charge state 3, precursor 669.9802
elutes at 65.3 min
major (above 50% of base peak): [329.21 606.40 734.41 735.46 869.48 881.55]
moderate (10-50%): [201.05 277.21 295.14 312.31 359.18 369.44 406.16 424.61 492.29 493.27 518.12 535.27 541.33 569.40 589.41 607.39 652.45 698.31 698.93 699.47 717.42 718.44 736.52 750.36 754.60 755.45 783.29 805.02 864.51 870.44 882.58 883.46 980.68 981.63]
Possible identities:
  LSFEEQFM[+15.9949]VFQNYPGR (0.90)
Mods: oxidation on M8 | Elemental formula: C92H130N22O27S | Calculated monoisotopic mass: 2006.9196 Da | Share of listed intensity explained: 45% | Bond coverage: 4 of 15 | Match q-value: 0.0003
Ion assignments: 734.41 y6 or b6, 881.55 y7, 606.40 y5 or b5, 329.21 y3, 717.42 b6-NH3 or y6-NH3, 882.58 y7 13C, 492.29 y4, 980.68 y8, 864.51 b7-NH3 or y7-NH3, 312.31 y3-NH3, 981.63 y8 13C, 589.41 y5-NH3

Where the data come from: Organism(s): Arabidopsis thaliana. Sample details: genotype: DCS4 overexpression (Flag tag); treatment: immunoprecipitation bait DCS4 (Flag tag). The protease here was trypsin. Precursors were fragmented using HCD; instrument: Orbitrap Fusion. Fragment m/z values are accurate only to about 0.5.